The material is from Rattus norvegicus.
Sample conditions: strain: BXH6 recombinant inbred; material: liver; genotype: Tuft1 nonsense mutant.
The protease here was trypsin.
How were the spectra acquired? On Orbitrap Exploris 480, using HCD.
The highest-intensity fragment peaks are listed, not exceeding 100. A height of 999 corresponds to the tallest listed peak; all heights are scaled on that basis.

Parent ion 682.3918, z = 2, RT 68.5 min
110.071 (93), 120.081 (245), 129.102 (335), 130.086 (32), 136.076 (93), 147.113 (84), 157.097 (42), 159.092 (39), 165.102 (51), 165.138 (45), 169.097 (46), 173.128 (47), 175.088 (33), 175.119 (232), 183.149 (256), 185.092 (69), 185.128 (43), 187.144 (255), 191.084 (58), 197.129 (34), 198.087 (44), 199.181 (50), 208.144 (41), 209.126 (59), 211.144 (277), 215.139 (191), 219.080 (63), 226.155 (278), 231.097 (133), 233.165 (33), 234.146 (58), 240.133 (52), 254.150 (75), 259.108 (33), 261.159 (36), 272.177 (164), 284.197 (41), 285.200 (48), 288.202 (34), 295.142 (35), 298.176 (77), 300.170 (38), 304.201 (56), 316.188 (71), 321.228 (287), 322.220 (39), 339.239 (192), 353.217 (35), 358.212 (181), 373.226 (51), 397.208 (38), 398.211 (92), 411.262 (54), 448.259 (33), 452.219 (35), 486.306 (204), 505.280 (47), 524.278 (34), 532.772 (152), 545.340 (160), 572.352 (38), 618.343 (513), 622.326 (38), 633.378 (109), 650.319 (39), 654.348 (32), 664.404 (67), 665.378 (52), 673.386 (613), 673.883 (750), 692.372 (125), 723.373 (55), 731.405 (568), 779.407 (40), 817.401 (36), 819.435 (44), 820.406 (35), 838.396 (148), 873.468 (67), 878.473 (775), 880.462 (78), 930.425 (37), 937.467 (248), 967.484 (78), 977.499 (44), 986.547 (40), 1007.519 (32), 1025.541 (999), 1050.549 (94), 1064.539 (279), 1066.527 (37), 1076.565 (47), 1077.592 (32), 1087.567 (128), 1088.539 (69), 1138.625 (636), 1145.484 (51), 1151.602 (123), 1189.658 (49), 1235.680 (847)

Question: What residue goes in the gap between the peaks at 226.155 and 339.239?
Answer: Difference 113.084, in line with leucine or isoleucine (L/I) (residue mass 113.084).

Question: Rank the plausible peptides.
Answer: KPLFFGEGTVLR
ID confidence: 0.99

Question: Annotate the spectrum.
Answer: 120.081 = immonium F, 175.119 = y1, 183.149 = int(PL-CO), 208.144 = b2-H2O, 209.126 = b2-NH3, 211.144 = int(PL), 226.155 = b2, 233.165 = int(LF-CO), 261.159 = int(LF), 288.202 = y2, 295.142 = int(FF), 321.228 = b3-H2O, 339.239 = b3, 358.212 = int(PLF), 486.306 = b4, 505.280 = int(PLFF), 545.340 = y5, 618.343 = y11^2, 633.378 = b5, 673.386 = prec-H2O^2, 673.883 = prec-NH3^2, 731.405 = y7, 819.435 = b7, 878.473 = y8, 1025.541 = y9, 1138.625 = y10, 1189.658 = b11, 1235.680 = y11
Probable co-eluting peptide: TLTIVDTGIGM[Oxidation]TK (2+), giving 147.113 = y1, 215.139 = b2, 316.188 = b3, 452.219 = y4, 622.326 = y6, 723.373 = y7, 838.396 = y8, 937.467 = y9, 1050.549 = y10, 1151.602 = y11